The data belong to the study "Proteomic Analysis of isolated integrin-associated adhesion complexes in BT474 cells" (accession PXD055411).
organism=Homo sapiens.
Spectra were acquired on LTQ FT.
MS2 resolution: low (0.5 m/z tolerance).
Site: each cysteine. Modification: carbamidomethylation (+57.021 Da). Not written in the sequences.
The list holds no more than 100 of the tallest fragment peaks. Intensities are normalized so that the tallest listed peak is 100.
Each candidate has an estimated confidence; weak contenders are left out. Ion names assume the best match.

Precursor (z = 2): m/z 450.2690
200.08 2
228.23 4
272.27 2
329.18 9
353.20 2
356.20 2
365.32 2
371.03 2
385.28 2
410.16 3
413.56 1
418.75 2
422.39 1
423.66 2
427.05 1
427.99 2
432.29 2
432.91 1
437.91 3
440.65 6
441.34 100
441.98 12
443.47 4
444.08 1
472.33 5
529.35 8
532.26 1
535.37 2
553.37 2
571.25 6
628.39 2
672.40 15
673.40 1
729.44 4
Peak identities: nothing assigned
Potential peptides: unassigned